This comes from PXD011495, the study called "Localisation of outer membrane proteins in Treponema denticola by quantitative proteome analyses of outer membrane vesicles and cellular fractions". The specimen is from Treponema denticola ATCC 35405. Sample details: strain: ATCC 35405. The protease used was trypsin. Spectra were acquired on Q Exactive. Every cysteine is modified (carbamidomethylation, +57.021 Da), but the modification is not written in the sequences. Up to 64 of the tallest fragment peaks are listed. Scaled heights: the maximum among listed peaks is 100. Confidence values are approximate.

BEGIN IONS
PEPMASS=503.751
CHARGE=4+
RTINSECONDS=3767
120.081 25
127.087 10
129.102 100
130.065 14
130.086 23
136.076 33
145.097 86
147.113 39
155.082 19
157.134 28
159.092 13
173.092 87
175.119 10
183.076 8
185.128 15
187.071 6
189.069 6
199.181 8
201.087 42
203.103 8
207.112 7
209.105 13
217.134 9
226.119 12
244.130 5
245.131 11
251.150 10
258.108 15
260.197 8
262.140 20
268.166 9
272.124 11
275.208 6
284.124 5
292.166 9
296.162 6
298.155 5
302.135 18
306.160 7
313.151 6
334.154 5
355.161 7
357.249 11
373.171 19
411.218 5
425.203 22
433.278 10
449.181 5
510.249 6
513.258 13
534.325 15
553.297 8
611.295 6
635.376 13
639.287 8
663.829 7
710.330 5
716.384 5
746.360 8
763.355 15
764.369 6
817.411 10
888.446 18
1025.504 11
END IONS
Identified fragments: 129.102 [y1-H2O]; 130.086 [y1-NH3]; 136.076 [imm(Y)]; 145.097 [a2]; 147.113 [y1]; 155.082 [b2-H2O]; 157.134 [internal-AI-CO]; 173.092 [b2]; 183.076 [internal-AE-H2O]; 185.128 [internal-AI]; 187.071 [internal-EG]; 189.069 [internal-GM]; 201.087 [internal-AE]; 209.105 [internal-HA]; 244.130 [y2-H2O]; 245.131 [internal-ML]; 251.150 [internal-LH]; 258.108 [internal-AEG]; 262.140 [y2]; 272.124 [internal-AEA]; 284.124 [b3-H2O]; 292.166 [internal-YK]; 302.135 [b3]; 355.161 [b4-H2O]; 373.171 [b4]; 425.203 [y3]; 513.258 [y8++]; 553.297 [y4]; 663.829 [y11++]; 817.411 [y6]; 888.446 [y7]; 1025.504 [y8]
Peptide: TAEAIAEGMLHATYKYDK
Conf.: 0.99
Close rivals: -
Molecular formula: C89H138N22O29S
Monoisotopic mass: 2010.9721 Da
Intensity explained: 72%
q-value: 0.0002
Protein's organism: Treponema denticola